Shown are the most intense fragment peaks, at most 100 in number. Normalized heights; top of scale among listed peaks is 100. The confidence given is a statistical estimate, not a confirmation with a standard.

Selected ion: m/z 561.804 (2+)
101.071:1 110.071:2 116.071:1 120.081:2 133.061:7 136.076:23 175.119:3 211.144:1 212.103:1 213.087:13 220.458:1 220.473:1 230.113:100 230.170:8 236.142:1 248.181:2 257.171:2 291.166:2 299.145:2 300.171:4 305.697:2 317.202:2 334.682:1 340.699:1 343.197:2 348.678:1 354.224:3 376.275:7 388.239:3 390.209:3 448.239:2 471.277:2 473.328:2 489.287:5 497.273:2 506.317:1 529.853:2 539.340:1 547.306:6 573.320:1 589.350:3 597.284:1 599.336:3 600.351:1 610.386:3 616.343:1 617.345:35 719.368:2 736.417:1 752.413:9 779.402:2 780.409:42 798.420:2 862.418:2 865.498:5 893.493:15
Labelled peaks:
133.061 → y1
230.113 → y2
343.197 → y3
317.202 → b1
388.239 → b2
489.287 → b3
617.345 → b4
780.409 → b5
893.493 → b6
212.103 → y2-H2O
213.087 → y2-NH3
471.277 → b3-H2O
599.336 → b4-H2O
589.350 → a4
752.413 → a5
865.498 → a6
211.144 → internal-LP
101.071 → Imm-Q
136.076 → Imm-Y
230.170 → whole tag
Potential peptides:
1. [TMT6plex]-SATQYLPN, 99%
Mods: a TMT 6/10/11-plex tag on the N-terminus
Elemental formula: C47[13C]4H80N11[15N]O16
Calculated mass: 1121.5920 Da
Backbone bonds with an ion: 7 of 7
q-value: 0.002
Protein: NADH-quinone oxidoreductase subunit D (nuoD, A0ABX6NP24)
Measured neutral mass: 1121.593 Da
Cleavage: one end was not made by the enzyme

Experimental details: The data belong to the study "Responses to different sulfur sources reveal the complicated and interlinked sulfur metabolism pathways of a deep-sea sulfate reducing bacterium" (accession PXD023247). Taxonomy: Oceanidesulfovibrio marinus. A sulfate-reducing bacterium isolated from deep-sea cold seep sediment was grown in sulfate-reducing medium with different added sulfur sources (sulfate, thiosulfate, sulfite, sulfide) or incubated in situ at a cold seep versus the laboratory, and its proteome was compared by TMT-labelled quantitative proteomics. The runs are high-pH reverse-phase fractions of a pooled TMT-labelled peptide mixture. The proteins were cleaved with trypsin. MS2 spectra: HCD, acquired on Q Exactive Plus.